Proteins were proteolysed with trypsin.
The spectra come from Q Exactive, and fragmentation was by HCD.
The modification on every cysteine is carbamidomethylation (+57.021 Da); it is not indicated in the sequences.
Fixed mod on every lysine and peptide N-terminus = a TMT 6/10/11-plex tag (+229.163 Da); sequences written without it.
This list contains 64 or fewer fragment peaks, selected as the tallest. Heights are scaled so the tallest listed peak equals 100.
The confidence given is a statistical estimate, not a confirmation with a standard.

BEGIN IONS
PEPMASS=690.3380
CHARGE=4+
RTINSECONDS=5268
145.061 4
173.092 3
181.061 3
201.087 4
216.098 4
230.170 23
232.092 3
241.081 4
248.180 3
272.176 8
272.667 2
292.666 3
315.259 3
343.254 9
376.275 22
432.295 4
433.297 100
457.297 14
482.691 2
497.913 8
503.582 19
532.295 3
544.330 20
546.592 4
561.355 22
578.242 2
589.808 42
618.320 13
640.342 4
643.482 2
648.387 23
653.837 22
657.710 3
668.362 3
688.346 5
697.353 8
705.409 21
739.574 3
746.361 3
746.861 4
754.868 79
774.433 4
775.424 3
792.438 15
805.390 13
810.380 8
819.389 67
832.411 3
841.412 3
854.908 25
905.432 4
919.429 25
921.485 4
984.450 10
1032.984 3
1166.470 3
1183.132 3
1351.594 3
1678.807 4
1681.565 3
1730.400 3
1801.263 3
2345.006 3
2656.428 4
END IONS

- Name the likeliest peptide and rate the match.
  LNPHRESDGASDEAEESGSQGK
Conf.: 0.99
Close rivals: -

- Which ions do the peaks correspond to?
  y1 (376.275), y2 (433.297), y3 (561.355), y4 (648.387), y5 (705.409), y6 (792.438), y7 (921.485), b1 (343.254), b2 (457.297), b7++ (532.295), b8++ (589.808), b9++ (618.320), b10++ (653.837), b11++ (697.353), b12++ (754.868), b12+++ (503.582), b13++ (819.389), b13+++ (546.592), b14++ (854.908), b15++ (919.429), y3-NH3 (544.330), y3-NH3++ (272.667), y6-H2O (774.433), b11-H2O++ (688.346), b12-NH3++ (746.361), b13-H2O++ (810.380), a1 (315.259), int SG (145.061), int EA-CO (173.092), int EA (201.087), int SQ (216.098), int SGS (232.092), tag ion (230.170), b12-NH3++ iso1 (746.861)

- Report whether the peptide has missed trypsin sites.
  1 found, after R5.

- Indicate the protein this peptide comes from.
  Protein phosphatase 1B (PPM1B, O75688), residues 370 to 391.